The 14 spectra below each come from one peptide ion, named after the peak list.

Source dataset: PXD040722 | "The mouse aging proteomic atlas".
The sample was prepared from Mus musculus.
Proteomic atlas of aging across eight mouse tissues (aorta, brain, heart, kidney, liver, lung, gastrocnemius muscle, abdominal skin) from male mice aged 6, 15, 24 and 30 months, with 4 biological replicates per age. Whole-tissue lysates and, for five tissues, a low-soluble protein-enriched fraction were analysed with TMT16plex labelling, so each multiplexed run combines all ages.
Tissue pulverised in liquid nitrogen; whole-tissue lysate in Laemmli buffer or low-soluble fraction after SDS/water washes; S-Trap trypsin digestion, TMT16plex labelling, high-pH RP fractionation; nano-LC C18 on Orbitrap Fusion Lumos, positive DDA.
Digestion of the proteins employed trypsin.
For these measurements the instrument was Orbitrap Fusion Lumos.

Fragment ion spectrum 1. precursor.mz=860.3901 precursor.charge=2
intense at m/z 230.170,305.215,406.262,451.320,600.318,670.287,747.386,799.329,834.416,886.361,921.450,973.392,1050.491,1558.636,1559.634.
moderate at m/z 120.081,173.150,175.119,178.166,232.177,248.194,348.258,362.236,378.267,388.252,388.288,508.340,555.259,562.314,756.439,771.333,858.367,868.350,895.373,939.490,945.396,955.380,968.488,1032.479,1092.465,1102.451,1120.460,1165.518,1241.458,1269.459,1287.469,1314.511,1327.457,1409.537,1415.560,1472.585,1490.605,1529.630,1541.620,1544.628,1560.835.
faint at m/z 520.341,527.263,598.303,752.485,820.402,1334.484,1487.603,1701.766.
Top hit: [+304.2071]-TC[+45.9877]DESSFC[+45.9877]K[+304.2071]
Chance of being right: 0.90
Species: Mus musculus
Precursor neutral mass: 1718.766 Da
Peak labels:
b3 670.287
y1 451.320
y2 600.318
intact tag 305.215
b4 799.329
b1 406.262
b6 973.392
y3 747.386
y4 834.416
b5 886.361
y5 921.450
y6 1050.491
b7 1120.460
a7 1092.465
y8 1314.511
b8 1269.459
b6-H2O 955.380
b7-H2O 1102.451
a6 945.396
a4 771.333
b2 555.259
a5 858.367
a1 378.267
b5-H2O 868.350
y6-H2O 1032.479
y7 1165.518
F immonium 120.081
a8 1241.458
a2 527.263

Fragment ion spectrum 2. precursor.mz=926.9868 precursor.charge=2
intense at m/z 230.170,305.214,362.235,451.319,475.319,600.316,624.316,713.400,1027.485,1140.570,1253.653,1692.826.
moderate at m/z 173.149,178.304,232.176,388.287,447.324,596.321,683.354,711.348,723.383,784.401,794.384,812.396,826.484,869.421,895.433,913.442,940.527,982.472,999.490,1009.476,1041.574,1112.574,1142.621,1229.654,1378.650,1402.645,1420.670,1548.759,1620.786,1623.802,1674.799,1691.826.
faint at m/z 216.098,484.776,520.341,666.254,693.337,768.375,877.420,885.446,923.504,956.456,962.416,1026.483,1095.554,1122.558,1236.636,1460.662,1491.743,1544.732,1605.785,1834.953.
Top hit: [+304.2071]-GIC[+45.9877]STTNILC[+45.9877]K[+304.2071]
Chance of being right: 0.90
Species: Mus musculus
Precursor neutral mass: 1851.959 Da
Peak labels:
b7 1027.485
y3 713.400
b8 1140.570
y2 600.316
b1 362.235
y1 451.319
b2 475.319
b9 1253.653
b3 624.316
intact tag 305.214
b5 812.396
a2 447.324
b6 913.442
b4 711.348
y5 940.527
y4 826.484
y6 1041.574
a7 999.490
a8 1112.574
y9 1378.650
b7-H2O 1009.476
b6-H2O 895.433
y7 1142.621
b5-H2O 794.384
y8 1229.654
b10 1402.645
a5 784.401
a4 683.354
a3 596.321
a6 885.446
int(TN) 216.098
y10 1491.743
b8-H2O 1122.558
b9-NH3 1236.636
b4-H2O 693.337
y5-NH3 923.504

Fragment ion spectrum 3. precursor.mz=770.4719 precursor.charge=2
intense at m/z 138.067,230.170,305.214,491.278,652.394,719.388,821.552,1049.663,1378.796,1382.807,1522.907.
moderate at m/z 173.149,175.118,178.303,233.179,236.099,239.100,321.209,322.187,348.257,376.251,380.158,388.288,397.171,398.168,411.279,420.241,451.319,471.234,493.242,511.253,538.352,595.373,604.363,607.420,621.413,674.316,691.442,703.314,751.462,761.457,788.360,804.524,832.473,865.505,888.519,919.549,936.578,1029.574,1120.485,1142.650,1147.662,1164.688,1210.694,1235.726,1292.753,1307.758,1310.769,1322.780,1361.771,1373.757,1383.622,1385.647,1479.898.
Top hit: (+304.21)-ADIDLTK(+304.21)R
Chance of being right: 0.95
Other candidates: (+304.21)-ADLDITK(+304.21)R, probability 0.05
Mass alone cannot separate the I and L versions.
Molecular formula: C55[13C]14H120N14[15N]4O20
Theoretical neutral mass: 1538.9277 Da
Precursor mass error: +1.0 ppm
Share of listed intensity explained: 35%
Bond coverage: 7 of 7
Precursor neutral mass: 1538.929 Da
Peak labels, assuming the first:
y4 821.552
y6 1049.663
intact tag 305.214
b4 719.388
b2 491.278
y1 175.118
b1 376.251
y7 1164.688
y4-NH3 804.524
a1 348.257
y4^2 411.279
y3-NH3 691.442
precursor-H2O^2 761.457
y5-NH3 919.549
y5 936.578
y2 607.420
b5 832.473
y7-NH3 1147.662
b3 604.363

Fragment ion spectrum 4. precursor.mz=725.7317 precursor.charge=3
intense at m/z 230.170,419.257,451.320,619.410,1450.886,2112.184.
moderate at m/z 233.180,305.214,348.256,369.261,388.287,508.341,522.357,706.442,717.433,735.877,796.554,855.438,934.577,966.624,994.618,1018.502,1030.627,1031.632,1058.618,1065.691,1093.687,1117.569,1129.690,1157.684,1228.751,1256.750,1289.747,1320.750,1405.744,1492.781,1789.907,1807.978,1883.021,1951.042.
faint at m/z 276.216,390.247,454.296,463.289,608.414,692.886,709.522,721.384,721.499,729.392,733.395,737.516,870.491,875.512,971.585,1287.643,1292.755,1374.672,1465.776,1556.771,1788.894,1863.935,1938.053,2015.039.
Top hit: [+304.2071]-K[+304.2071]SM[+15.9949]SVYC[+45.9877]SPAK[+304.2071]
Chance of being right: 0.90
Species: Mus musculus
Precursor neutral mass: 2174.173 Da
Peak labels:
y3 619.410
y1 451.320
y4 706.442
y5 855.438
b5-CH4SO 1093.687
b4-CH4SO 994.618
b6-CH4SO 1256.750
a4 1030.627
intact tag 305.214
y6 1018.502
b4 1058.618
y2 522.357
b7-CH4SO 1405.744
b5 1157.684
b8-CH4SO 1492.781
a2 796.554
b6 1320.750
b1^2 369.261
y7 1117.569
a5 1129.690
a1 709.522
b1 737.516
y10-CH4SO 1374.672
a6 1292.755
y9-CH4SO 1287.643
b8 1556.771
b3 971.585

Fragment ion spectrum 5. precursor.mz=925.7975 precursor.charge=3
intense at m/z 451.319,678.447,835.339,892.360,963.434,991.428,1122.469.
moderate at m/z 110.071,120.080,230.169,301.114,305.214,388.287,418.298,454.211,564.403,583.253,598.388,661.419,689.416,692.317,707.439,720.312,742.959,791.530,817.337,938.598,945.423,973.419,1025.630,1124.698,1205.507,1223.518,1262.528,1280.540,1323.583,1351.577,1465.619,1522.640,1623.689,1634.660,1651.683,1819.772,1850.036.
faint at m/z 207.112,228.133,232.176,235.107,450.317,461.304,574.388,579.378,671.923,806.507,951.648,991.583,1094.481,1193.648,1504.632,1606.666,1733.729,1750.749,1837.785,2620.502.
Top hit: [+304.2071]-C[+45.9877]EHDGVMTGANGEVSFINIK[+304.2071]
Chance of being right: 0.90
Species: Mus musculus
Precursor neutral mass: 2774.371 Da
Peak labels:
b6 991.428
b5 892.360
y1 451.319
a6 963.434
y3 678.447
b4 835.339
b7 1122.469
y2 564.403
b9 1280.540
y4 791.530
b8-H2O 1205.507
b13 1651.683
y6 1025.630
b10 1351.577
b3 720.312
b2 583.253
intact tag 305.214
b12 1522.640
b9-H2O 1262.528
b11 1465.619
b13-NH3 1634.660
y5 938.598
b8 1223.518
b15-H2O 1819.772
b6-H2O 973.419
a13 1623.689
y7 1124.698
H immonium 110.071
int(NGE) 301.114
F immonium 120.080
a10 1323.583
a3 692.317
b1 454.211
y3-NH3 661.419
int(SF) 235.107
int(SF-CO) 207.112
int(IN) 228.133
b14 1750.749
b15 1837.785
b14-NH3 1733.729
b12-H2O 1504.632
a7 1094.481

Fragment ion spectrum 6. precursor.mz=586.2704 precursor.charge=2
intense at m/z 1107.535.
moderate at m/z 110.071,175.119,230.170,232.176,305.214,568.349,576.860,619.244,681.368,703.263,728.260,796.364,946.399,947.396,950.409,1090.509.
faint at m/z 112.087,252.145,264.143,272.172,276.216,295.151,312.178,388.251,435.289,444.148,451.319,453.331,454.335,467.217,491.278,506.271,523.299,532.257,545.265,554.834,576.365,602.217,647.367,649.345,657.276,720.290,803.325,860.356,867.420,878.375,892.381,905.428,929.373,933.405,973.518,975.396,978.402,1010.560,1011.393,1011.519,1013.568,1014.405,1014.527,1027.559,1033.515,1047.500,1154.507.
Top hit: [+304.2071]-M[+15.9949]TSAC[+45.9877]HR
Chance of being right: 0.90
Species: Mus musculus
Precursor neutral mass: 1170.526 Da
Peak labels:
intact tag 305.214
y1 175.119
y5 619.244
b5-CH4SO 796.364
y6-NH3 703.263
H immonium 110.071
y6 720.290
b4-CH4SO 647.367
y2-NH3 295.151
y2 312.178
b5 860.356
y3-NH3 444.148
y5-NH3 602.217
R-NH3 immonium 112.087

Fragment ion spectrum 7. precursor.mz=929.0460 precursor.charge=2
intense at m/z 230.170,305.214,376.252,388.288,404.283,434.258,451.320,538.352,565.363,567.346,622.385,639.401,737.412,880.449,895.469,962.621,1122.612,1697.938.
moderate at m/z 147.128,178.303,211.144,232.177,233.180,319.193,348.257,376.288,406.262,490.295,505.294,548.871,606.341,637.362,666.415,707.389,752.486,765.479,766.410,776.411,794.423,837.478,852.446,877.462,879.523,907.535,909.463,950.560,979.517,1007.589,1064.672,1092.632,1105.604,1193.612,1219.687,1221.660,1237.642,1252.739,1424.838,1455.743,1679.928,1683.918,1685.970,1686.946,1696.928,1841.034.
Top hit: (+304.21)-EATTSTPLLTSK(+304.21)
Chance of being right: 0.99
Molecular formula: C69[13C]14H143N15[15N]4O27
Theoretical neutral mass: 1856.0752 Da
Precursor mass error: +1.2 ppm
Share of listed intensity explained: 36%
Bond coverage: 10 of 11
Species: Mus musculus
Precursor neutral mass: 1856.077 Da
Peak labels:
y1 451.320
intact tag 305.214
y8-NH3^2 567.346
y6 962.621
b1 434.258
y2 538.352
y3 639.401
b6 895.469
b2 505.294
b5 794.423
b6-H2O 877.462
y4 752.486
b3 606.341
b4 707.389
b5-H2O 776.411
b8 1105.604
a1 406.262

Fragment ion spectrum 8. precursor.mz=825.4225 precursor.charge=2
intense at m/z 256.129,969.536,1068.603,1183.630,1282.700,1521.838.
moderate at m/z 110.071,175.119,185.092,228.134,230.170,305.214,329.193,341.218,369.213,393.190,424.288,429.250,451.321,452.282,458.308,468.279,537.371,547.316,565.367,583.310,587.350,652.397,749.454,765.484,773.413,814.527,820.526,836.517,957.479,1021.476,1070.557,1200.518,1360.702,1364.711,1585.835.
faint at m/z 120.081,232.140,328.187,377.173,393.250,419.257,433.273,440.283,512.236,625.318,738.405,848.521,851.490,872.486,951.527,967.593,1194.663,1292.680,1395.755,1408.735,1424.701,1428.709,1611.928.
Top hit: (+304.21)-FLPSVFM(+15.99)DAM(+15.99)R
Chance of being right: 0.90
Molecular formula: C68[13C]7H117N15[15N]2O20S2
Theoretical neutral mass: 1648.8278 Da
Precursor mass error: +1.6 ppm
Share of listed intensity explained: 17%
Bond coverage: 6 of 10
Species: Mus musculus
Precursor neutral mass: 1648.830 Da
Peak labels:
b1 452.282
b2 565.367
y3-CH4SO 329.193
a1 424.288
y1 175.119
y9-CH4SO 1021.476
intact tag 305.214
y3 393.190
b4 749.454
a2 537.371
a5 820.526
F immonium 120.081
b5 848.521

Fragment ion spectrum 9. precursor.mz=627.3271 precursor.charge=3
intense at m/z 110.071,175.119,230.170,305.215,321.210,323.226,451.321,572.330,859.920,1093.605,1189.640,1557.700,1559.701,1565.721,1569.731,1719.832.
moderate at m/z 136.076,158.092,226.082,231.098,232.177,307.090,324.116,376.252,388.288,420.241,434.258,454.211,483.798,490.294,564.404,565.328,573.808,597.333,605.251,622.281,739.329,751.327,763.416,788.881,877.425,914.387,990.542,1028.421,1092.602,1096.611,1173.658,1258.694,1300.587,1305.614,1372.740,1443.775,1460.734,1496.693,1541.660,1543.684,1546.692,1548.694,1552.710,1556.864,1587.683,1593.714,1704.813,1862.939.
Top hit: [+304.2071]-DK[+304.2071]NYENALC[+45.9877]R
Chance of being right: 0.90
Species: Mus musculus
Precursor neutral mass: 1878.959 Da
Peak labels:
y1 175.119
intact tag 305.215
y9 1460.734
b1 420.241
b7 1443.775
b6 1372.740
y5 622.281
b5 1258.694
y7 914.387
Y immonium 136.076
y2-NH3 307.090
b3^2 483.798
y1-NH3 158.092
b8 1556.864
b4^2 565.328
y5-NH3 605.251
y6 751.327
y8 1028.421
y2 324.116

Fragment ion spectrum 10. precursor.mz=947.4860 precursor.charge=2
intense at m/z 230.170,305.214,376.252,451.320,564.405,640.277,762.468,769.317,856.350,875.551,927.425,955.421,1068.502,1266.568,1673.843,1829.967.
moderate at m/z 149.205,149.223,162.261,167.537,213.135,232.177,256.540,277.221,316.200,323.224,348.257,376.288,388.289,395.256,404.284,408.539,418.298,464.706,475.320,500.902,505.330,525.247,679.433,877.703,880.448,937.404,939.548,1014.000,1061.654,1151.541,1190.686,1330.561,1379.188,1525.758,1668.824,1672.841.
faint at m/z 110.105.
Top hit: [+304.2071]-AC[+45.9877]DESVLM[+15.9949]DLK[+304.2071]
Chance of being right: 0.90
Species: Mus musculus
Precursor neutral mass: 1892.957 Da
Peak labels:
y2 564.405
y1 451.320
b5 856.350
b6 955.421
b7 1068.502
b9-CH4SO 1266.568
b3 640.277
a6 927.425
intact tag 305.214
y5-CH4SO 875.551
b1 376.252
y4-CH4SO 762.468
b4 769.317
y3 679.433
a1 348.257
b8-CH4SO 1151.541
b9 1330.561
b2 525.247
b6-H2O 937.404
y7-CH4SO 1061.654
y5 939.548

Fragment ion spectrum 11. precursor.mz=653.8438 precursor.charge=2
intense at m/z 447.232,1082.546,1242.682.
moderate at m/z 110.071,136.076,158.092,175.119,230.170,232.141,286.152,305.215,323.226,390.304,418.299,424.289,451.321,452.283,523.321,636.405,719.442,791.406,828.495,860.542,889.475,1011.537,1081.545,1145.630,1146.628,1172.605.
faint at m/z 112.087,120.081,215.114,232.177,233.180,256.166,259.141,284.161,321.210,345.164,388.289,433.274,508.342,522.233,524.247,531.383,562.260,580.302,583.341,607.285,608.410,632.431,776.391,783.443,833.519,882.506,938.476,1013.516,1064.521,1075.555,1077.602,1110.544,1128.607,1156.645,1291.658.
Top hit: (+304.21)-FALM(+15.99)YEGR
Chance of being right: 0.99
Molecular formula: C53[13C]7H92N12[15N]2O16S
Theoretical neutral mass: 1305.6712 Da
Precursor mass error: +1.4 ppm
Share of listed intensity explained: 27%
Bond coverage: 6 of 7
Precursor neutral mass: 1305.673 Da
Peak labels:
y2 232.141
b3 636.405
y1 175.119
b2 523.321
intact tag 305.215
b1 452.283
a1 424.289
b4-CH4SO 719.442
Y immonium 136.076
y1-NH3 158.092
y7-CH4SO 791.406
b4 783.443
y4 524.247
a3 608.410
R-NH3 immonium 112.087
y2-NH3 215.114
b5-CH4SO 882.506
F immonium 120.081
y5-CH4SO 607.285
b6 1075.555

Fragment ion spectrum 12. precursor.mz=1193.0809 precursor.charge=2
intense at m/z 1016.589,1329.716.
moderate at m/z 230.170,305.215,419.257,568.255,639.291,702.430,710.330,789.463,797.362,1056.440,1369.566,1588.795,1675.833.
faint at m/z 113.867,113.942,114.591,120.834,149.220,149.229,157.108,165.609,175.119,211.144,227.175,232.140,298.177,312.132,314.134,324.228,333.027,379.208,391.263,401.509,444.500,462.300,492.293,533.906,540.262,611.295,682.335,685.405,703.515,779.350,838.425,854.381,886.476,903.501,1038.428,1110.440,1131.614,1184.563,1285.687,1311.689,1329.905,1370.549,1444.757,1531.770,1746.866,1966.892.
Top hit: [+304.2071]-NC[+45.9877]AASGSDPTDLNSPLLFGR
Chance of being right: 0.90
Species: Mus musculus
Precursor neutral mass: 2384.147 Da
Peak labels:
y12 1329.716
y9 1016.589
b8 1056.440
b1 419.257
b4 710.330
b3 639.291
y6 702.430
b2 568.255
b5 797.362
b11 1369.566
y7 789.463
y16 1675.833
y15 1588.795
intact tag 305.215
y1 175.119
y17 1746.866
y3 379.208
y10 1131.614
a4 682.335
precursor-NH3^2 1184.563
b6 854.381
y8 903.501
y19 1966.892
int(PL) 211.144
int(DPT) 314.134
a3 611.295
a2 540.262
y8-NH3 886.476
y6-NH3 685.405
a1 391.263
y2 232.140
y4 492.293
b8-H2O 1038.428
int(PLL) 324.228
y16^2 838.425
int(SPL) 298.177
y14 1531.770
b5-H2O 779.350
int(LL) 227.175
y1-H2O 157.108

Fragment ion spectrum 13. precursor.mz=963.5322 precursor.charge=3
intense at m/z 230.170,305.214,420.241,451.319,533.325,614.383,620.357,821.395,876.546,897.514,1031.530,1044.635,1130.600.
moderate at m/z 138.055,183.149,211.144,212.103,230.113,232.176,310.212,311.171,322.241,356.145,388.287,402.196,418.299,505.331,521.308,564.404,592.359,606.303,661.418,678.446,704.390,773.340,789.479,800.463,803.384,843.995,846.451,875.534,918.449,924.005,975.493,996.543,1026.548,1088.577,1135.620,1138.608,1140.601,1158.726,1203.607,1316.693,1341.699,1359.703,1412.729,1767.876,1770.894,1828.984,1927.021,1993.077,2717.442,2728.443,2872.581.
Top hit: (+304.21)-DISPEEIDLK(+304.21)NEPWYK(+304.21)
Chance of being right: 0.99
Molecular formula: C114[13C]21H209N23[15N]6O39
Theoretical neutral mass: 2887.5789 Da
Precursor mass error: -1.4 ppm
Share of listed intensity explained: 39%
Bond coverage: 14 of 15
Species: Mus musculus
Precursor neutral mass: 2887.575 Da
Peak labels:
y1 451.319
b1 420.241
y4 897.514
b3 620.357
y2 614.383
intact tag 305.214
b2 533.325
b8 1203.607
b6 975.493
y3 800.463
b5 846.451
b7 1088.577
y6 1140.601
b12^2 996.543
int(DLK(+304.21)) 661.418
int(LK(+304.21)NE) 789.479
b9 1316.693
a3 592.359
int(PEE) 356.145
a2 505.331
y5 1026.548

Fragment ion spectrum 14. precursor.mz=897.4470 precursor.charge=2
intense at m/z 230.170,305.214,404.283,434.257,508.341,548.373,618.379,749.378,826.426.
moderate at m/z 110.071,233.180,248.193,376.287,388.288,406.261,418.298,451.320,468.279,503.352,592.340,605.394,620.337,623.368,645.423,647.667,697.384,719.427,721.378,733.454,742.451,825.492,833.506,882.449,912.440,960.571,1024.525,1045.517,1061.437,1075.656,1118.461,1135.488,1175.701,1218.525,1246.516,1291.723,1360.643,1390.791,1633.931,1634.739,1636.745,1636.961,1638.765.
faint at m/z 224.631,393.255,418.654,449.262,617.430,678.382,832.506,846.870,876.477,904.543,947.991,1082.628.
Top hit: [+304.2071]-EWEYC[+45.9877]GQPK[+304.2071]
Chance of being right: 0.90
Species: Mus musculus
Precursor neutral mass: 1792.879 Da
Peak labels:
y2 548.373
b1 434.257
b3 749.378
intact tag 305.214
b7 1246.516
y1 451.320
b4 912.440
a7 1218.525
b5 1061.437
b6 1118.461
y5 882.449
a2 592.340
b2 620.337
y4 733.454
y6 1045.517
y8 1360.643
a1 406.261
a3 721.378